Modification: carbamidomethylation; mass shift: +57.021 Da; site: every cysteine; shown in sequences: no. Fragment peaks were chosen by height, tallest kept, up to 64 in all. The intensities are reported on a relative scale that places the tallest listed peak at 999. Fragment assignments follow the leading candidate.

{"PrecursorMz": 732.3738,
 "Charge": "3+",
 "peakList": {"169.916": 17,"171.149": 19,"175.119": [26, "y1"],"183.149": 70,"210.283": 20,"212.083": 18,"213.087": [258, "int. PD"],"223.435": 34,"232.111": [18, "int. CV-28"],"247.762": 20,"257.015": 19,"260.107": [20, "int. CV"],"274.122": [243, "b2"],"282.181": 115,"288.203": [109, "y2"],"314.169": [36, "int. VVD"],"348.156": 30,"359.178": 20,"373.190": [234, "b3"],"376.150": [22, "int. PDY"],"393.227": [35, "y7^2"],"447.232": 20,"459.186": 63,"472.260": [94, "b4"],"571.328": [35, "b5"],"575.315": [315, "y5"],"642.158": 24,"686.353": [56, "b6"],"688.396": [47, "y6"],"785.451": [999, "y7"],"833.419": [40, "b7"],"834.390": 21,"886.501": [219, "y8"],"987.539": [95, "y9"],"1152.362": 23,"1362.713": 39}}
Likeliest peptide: ICVVVDFPDYTTPIGTEIR (near certain, 99%)
Modifications: only the fixed ones; Molecular formula: C99H155N23O31S; Mass error: +0.7 ppm; Source protein: Probable thymidylate kinase (tmk, A0A060HPK4); Protein positions: 37-55

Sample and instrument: The analysed material came from Nitrososphaera viennensis EN76. The sample: strain: EN76; material: cells; treatment: copper limitation (TETA chelator); time: 13 days; extract: TRIzol protein extract. The enzyme used for digestion was trypsin. Mass spectrometer used: Q Exactive Plus. Peaks come from MaxQuant's processed lists, in which most multiply charged fragments are given as 1+.